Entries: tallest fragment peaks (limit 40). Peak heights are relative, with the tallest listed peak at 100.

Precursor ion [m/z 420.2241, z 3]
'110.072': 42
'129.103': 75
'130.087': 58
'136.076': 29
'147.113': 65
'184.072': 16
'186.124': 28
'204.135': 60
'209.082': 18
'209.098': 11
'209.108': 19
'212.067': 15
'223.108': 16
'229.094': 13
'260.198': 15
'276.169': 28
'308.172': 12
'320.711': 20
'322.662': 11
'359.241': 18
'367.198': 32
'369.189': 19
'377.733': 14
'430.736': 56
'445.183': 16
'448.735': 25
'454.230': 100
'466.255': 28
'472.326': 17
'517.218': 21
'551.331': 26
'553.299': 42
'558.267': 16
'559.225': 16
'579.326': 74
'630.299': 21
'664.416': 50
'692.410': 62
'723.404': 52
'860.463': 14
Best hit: NNVAHGIVSYGK
P(correct): 0.99
Modifications: none | Calculated mass: 1257.6466 Da | Bonds covered: 9 of 11 | Taxon: Homo sapiens | Neutral mass: 1257.650 Da | Residues the ladder does not order: G6-I7
Annotated peaks:
'110.072': 42 "imm(H)"
'129.103': 75 "y_1-H2O+"
'130.087': 58 "y_1-NH3+"
'136.076': 29 "imm(Y)"
'147.113': 65 "y_1+"
'184.072': 16 "?"
'186.124': 28 "y_2-H2O+"
'204.135': 60 "y_2+"
'209.082': 18 "?"
'209.098': 11 "?"
'209.108': 19 "?"
'212.067': 15 "b_2-NH3+"
'223.108': 16 "?"
'229.094': 13 "b_2+"
'260.198': 15 "?"
'276.169': 28 "?"
'308.172': 12 "VAH internal"
'320.711': 20 "?"
'322.662': 11 "?"
'359.241': 18 "?"
'367.198': 32 "y_3+"
'369.189': 19 "?"
'377.733': 14 "?"
'430.736': 56 "y_8++"
'445.183': 16 "?"
'448.735': 25 "?"
'454.230': 100 "y_4+"
'466.255': 28 "y_9++"
'472.326': 17 "?"
'517.218': 21 "?"
'551.331': 26 "?"
'553.299': 42 "y_5+"
'558.267': 16 "?"
'559.225': 16 "?"
'579.326': 74 "?"
'630.299': 21 "?"
'664.416': 50 "?"
'692.410': 62 "?"
'723.404': 52 "y_7+"
'860.463': 14 "y_8+"

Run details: The sample is from Homo sapiens. Frag. method: HCD.